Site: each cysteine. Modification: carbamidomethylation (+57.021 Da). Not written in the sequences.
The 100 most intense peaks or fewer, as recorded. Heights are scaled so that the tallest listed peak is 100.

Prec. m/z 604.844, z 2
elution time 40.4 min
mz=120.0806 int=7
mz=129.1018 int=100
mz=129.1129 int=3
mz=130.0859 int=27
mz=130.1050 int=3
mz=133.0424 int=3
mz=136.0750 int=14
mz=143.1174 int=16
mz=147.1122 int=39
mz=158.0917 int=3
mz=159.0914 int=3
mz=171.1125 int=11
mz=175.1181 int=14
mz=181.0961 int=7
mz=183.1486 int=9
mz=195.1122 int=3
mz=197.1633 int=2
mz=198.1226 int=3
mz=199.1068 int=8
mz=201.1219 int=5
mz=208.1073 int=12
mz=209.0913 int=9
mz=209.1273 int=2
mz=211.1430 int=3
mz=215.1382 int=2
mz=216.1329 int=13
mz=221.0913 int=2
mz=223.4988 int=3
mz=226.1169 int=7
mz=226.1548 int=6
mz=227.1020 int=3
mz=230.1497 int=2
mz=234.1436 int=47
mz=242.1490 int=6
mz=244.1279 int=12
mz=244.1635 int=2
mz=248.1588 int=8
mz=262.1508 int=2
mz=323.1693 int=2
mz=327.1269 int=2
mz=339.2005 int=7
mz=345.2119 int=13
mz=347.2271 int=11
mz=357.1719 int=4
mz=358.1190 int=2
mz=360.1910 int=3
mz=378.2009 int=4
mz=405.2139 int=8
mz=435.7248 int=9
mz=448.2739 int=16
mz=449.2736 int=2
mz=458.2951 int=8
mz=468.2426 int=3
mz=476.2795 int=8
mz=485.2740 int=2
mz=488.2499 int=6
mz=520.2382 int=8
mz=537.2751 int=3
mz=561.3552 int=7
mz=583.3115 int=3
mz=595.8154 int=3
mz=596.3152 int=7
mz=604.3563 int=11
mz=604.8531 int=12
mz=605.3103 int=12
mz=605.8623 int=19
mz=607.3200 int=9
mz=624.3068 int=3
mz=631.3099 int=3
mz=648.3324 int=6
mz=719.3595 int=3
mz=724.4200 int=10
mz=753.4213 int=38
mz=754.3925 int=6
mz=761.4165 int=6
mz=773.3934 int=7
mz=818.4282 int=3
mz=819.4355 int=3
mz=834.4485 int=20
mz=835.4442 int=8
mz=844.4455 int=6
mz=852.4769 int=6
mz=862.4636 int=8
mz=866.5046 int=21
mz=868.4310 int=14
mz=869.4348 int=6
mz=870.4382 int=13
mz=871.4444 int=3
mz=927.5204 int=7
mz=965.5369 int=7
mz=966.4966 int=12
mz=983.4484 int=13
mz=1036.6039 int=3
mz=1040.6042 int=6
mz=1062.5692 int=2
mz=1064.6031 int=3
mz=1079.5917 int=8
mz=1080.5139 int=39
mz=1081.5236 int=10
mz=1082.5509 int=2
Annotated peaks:
y1	147.1122
y2	234.1436
y3	347.2271
y4	448.2739
y5	561.3552
y6	724.4200
y7	852.4769
b2	244.1279
b4	485.2740
b5	648.3324
b6	761.4165
b7	862.4636
b9	1062.5692
y1-H2O	129.1018
y1-NH3	130.0859
b2-H2O	226.1169
b2-NH3	227.1020
b3-H2O	339.2005
b4-NH3	468.2426
b5-NH3	631.3099
b7-H2O	844.4455
a2	216.1329
internal YIT-H2O	360.1910
internal YIT	378.2009
internal LQY	405.2139
internal DLQY	520.2382
imm(Y)	136.0750
y1-H2O isotope	130.1050
y4 isotope	449.2736
Putative peptide: KDLQYITISK
Probability correct: 0.99
Modified residues: none | Cleavages seen: 8 of 9 | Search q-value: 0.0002 | Protein match: Afadin (Afdn, Q9QZQ1) | Species: Mus musculus | Observed mass: 1207.673 Da

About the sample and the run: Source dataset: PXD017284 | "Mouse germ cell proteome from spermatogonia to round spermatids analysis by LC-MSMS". Sample species: Mus musculus. Experimental condition: material: male germ cells; fraction: fraction 4. The peptides result from digestion with trypsin. Fragmentation: HCD; instrument: Q Exactive HF.